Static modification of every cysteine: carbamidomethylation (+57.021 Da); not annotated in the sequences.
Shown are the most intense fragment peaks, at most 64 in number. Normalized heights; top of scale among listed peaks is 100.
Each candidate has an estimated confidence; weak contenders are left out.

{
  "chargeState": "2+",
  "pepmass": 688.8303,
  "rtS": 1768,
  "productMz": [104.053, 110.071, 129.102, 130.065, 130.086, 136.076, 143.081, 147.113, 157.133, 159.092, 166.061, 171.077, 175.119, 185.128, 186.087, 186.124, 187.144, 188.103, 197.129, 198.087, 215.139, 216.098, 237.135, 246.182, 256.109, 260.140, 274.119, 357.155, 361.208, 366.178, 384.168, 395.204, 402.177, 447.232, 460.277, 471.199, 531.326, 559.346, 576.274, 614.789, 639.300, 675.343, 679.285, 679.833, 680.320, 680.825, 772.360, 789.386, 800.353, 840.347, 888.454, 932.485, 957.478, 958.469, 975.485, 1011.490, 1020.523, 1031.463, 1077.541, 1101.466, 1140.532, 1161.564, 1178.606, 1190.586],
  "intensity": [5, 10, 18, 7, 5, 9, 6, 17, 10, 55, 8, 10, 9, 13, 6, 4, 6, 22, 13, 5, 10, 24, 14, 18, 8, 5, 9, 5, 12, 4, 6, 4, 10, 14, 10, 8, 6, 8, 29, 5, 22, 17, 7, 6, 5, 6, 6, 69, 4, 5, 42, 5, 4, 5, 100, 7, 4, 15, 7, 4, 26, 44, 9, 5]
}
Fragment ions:
| m/z | ion |
|---|---|
| 175.12 | y1 +R |
| 447.23 | y4 +NGT |
| 576.27 | y5 +E |
| 675.34 | y6 +V |
| 789.39 | y7 +N |
| 888.45 | y8 +V |
| 975.49 | y9 +S |
| 1161.56 | y10 +W |
| 216.10 | b2 +NT |
| 402.18 | b3 +W |
| 772.36 | y7-NH3 |
| 957.48 | y9-H2O |
| 198.09 | b2-H2O |
| 384.17 | b3-H2O |
| 471.20 | b4-H2O |
| 188.10 | a2 |
| 679.83 | prec-H2O²⁺ |
| 680.32 | prec-NH3²⁺ |
| 256.11 | internal-WS-H2O |
| 274.12 | internal-WS |
| 159.09 | imm(W) |
| 680.83 | prec-NH3²⁺+i |
Rank 1: NTWSVNVENGTR (prob. 99%)
Modifications: none
Molecular formula: C57H89N19O21
Mass error: -1.4 ppm
Cleavages seen: 8 of 11
Observed mass: 1375.646 Da
Residues whose order the peaks leave open: N1-T2, N9-T11
Looks chimeric with: LANGSNQMVVDVK/2 at m/z 687.86, with y1 147.11, b2 185.13, y2 246.18, y3 361.21, y4 460.28, y5 559.35, y8 932.49, y11 1190.59

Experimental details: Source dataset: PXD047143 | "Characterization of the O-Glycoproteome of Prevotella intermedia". The sample comes from Prevotella intermedia ATCC 25611 = DSM 20706. The sample: strain: ATCC 25611. Digestion: trypsin. MS used: Orbitrap Fusion Lumos.